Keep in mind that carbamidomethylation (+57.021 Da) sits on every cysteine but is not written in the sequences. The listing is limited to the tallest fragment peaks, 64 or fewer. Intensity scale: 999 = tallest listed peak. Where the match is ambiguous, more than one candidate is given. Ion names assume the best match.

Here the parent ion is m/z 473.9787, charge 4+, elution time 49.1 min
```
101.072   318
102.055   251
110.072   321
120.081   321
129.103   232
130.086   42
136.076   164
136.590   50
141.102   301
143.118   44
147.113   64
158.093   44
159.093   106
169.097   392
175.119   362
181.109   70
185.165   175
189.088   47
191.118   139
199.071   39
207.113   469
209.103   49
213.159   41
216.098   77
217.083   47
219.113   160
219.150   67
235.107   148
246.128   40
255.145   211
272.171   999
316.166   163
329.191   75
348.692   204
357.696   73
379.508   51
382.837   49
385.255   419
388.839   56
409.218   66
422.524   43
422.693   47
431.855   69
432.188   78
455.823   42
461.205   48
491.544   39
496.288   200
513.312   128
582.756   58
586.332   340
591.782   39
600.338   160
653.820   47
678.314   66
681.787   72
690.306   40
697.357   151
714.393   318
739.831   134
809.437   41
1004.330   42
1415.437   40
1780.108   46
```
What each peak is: 175.119 is y1 +R | 272.171 is y2 +P | 136.590 is y2++ | 385.255 is y3 +L | 513.312 is y4 +Q | 600.338 is y5 +S | 739.831 is y13++ | 169.097 is b2 +PA | 316.166 is b3 +F | 582.756 is b11++ | 388.839 is b11+++ | 431.855 is b12+++ +E | 158.093 is y1-NH3 | 255.145 is y2-NH3 | 496.288 is y4-NH3 | 681.787 is b13-H2O++ | 141.102 is a2 | 189.088 is internal SE-CO | 191.118 is internal AF-CO | 199.071 is internal SE-H2O | 216.098 is internal SQ | 217.083 is internal SE | 219.113 is internal AF | 101.072 is imm Q | 102.055 is imm E | 110.072 is imm H | 120.081 is imm F | 432.188 is b12+++ 13C
Candidate peptides:
#1 PAFVGSHDHSEESQLPR, 99%
PTMs: none; Elemental formula: C81H121N25O28; Calculated monoisotopic mass: 1891.8813 Da; Precursor mass error: +2.3 ppm; Share of listed intensity explained: 61%; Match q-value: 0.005; Source protein: Dickkopf-related protein 3 (Dkk3, Q9QUN9); Protein positions: 286-302; Species: Mus musculus; Stretches of unproven order: P1-A2, G5-E11

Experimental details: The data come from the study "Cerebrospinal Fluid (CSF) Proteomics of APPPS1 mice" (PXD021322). Organism of origin: Mus musculus. Enzyme used for proteolysis: trypsin. Data were collected with HCD fragmentation on Q Exactive.